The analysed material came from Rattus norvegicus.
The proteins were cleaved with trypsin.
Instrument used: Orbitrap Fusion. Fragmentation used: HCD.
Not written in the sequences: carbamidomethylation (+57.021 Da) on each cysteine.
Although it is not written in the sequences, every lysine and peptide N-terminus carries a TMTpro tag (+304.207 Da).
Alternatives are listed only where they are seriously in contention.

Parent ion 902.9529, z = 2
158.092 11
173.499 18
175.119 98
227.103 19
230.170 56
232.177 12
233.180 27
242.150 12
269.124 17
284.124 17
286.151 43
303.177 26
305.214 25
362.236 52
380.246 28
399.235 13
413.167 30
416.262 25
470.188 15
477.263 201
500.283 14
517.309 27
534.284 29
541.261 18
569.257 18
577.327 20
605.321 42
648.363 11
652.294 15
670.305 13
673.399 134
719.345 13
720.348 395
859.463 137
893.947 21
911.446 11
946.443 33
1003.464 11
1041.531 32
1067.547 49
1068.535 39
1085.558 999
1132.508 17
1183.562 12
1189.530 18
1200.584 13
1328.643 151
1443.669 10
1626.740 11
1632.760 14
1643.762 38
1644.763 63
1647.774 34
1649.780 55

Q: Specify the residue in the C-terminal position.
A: Arginine (R)

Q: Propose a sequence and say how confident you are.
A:
#1 GDGADPEGEGVTLQR (prob. 99%)

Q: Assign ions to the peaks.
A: 175.119: y1 | 303.177: y2 | 416.262: y3 | 517.309: y4 | 673.399: y6 | 859.463: y8 | 1085.558: y10 | 1200.584: y11 | 1328.643: y13 | 1443.669: y14 | 362.236: b1 | 477.263: b2 | 534.284: b3 | 605.321: b4 | 720.348: b5 | 946.443: b7 | 1003.464: b8 | 1132.508: b9 | 1189.530: b10 | 158.092: y1-NH3 | 286.151: y2-NH3 | 399.235: y3-NH3 | 500.283: y4-NH3 | 1067.547: y10-H2O | 1068.535: y10-NH3 | 1183.562: y11-NH3 | 577.327: a4 | 893.947: precursor-H2O++ | 227.103: internal PE | 242.150: internal LQ | 284.124: internal ADP | 413.167: internal ADPE | 470.188: internal PEGEG | 569.257: internal PEGEGV | 305.214: whole tag

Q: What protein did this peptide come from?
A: Large neutral amino acids transporter small subunit 1 (Slc7a5, Q63016), residues 35 to 49.